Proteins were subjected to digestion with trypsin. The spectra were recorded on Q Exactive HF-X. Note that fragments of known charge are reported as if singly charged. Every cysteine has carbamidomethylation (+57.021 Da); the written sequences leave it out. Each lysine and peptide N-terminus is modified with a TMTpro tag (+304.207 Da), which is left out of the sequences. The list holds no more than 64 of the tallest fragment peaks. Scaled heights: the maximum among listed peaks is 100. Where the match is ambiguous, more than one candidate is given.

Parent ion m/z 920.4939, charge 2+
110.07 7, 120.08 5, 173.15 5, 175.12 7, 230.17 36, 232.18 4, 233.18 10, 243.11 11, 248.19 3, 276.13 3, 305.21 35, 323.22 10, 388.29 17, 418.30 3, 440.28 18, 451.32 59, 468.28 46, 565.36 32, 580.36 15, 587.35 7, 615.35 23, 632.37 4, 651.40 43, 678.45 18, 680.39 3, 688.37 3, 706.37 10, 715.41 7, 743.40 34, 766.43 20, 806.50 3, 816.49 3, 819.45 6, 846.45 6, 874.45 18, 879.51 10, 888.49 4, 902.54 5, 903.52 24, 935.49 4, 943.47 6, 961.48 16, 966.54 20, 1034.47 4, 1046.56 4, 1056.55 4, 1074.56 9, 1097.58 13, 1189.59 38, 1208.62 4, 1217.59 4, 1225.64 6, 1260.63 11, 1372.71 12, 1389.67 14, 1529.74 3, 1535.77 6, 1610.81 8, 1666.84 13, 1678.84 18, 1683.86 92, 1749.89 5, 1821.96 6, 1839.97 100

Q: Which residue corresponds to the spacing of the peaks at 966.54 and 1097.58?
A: Subtraction gives 131.04, which matches the residue mass of methionine (M) (131.04).

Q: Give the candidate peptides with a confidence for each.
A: YFQMSLDAEK, 99%

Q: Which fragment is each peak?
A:
m/z 120.08: Imm-F
m/z 276.13: int(FQ)
m/z 305.21: tag ion
m/z 440.28: a1
m/z 451.32: y1
m/z 468.28: b1
m/z 580.36: y2
m/z 587.35: a2
m/z 615.35: b2
m/z 651.40: y3
m/z 715.41: a3
m/z 743.40: b3
m/z 766.43: y4
m/z 846.45: a4
m/z 874.45: b4
m/z 879.51: y5
m/z 943.47: b5-H2O
m/z 961.48: b5
m/z 966.54: y6
m/z 1046.56: a6
m/z 1056.55: b6-H2O
m/z 1074.56: b6
m/z 1097.58: y7
m/z 1189.59: b7
m/z 1208.62: y8-NH3
m/z 1225.64: y8
m/z 1260.63: b8
m/z 1372.71: y9
m/z 1389.67: b9
m/z 1839.97: prec

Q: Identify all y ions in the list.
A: y1, y2, y3, y4, y5, y6, y7, y8 and y9.